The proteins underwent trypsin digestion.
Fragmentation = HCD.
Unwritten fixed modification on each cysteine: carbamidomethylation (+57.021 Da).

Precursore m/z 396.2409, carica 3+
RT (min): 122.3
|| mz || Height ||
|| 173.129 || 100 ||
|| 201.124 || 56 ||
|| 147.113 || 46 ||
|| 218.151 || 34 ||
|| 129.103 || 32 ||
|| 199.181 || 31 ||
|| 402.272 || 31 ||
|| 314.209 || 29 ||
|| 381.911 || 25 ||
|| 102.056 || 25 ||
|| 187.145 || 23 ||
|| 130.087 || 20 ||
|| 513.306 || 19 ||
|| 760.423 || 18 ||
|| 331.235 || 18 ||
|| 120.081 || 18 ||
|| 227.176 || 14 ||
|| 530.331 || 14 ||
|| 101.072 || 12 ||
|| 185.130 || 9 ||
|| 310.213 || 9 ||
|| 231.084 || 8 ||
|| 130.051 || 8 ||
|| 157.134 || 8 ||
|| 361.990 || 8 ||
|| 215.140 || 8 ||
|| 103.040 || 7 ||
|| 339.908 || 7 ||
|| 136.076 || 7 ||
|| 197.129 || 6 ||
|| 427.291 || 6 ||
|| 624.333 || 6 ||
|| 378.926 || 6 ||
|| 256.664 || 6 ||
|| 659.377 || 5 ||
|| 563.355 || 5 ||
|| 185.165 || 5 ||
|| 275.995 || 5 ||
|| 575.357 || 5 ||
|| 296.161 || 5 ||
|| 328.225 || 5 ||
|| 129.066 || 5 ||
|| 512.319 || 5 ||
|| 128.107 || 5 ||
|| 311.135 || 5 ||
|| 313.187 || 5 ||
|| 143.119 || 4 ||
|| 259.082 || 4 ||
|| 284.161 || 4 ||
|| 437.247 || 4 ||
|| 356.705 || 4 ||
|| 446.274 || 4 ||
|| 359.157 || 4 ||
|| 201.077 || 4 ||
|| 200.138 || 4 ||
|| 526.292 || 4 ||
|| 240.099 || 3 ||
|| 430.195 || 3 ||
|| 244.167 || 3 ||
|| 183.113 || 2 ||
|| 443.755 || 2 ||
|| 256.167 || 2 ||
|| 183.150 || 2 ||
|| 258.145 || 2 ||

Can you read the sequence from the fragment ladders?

Given a precursor m/z of 396.2409 and a charge of 3+, the neutral mass equals 1185.701 Da.

Here is the y series, read from the C-terminus and starting from water plus a proton (19.018):
y1 147.113: +128.095 = K
y2 218.151: +71.038 = A
y3 331.235: +113.084 = L/I
y4 402.272: +71.037 = A
y5 530.331: +128.059 = Q
y6 659.377: +129.046 = E
y7 760.423: +101.046 = T
How far from the last y ion to MH+? 426.29 = a gap (residues unknown)

b ladder (N-terminus first), start = proton (1.007):
b2 201.124: +200.117 = tentatively L/I + S, or T + V, order unknown
b3 314.209: +113.085 = L/I
b4 427.291: +113.082 = L/I

That gives (200.117 Da)LLTEQALAK; these steps do not settle the rest. Mass does not tell L from I, so L stands for either.

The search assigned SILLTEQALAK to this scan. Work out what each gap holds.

SI weighs 200.116, for the gap of 200.117.
Its calculated mass is 1185.697 Da, and the precursor gives 1185.701.

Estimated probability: 99%
Peak labels:
101.072 imm Q
102.056 imm E
129.103 y1-H2O+
130.087 y1-NH3+
147.113 y1+
157.134 AL-CO internal
173.129 a2+
183.113 b2-H2O+
185.130 AL internal
187.145 LT-CO internal
197.129 LT-H2O internal
199.181 IL-CO internal
200.138 y2-H2O+
201.124 b2+
215.140 LT internal
218.151 y2+
227.176 IL internal
256.167 ALA internal
310.213 LLT-H2O internal
313.187 QAL internal
314.209 b3+
328.225 LLT internal
331.235 y3+
359.157 TEQ internal
402.272 y4+
427.291 b4+
430.195 TEQA internal
513.306 y5-NH3+
530.331 y5+
659.377 y6+
760.423 y7+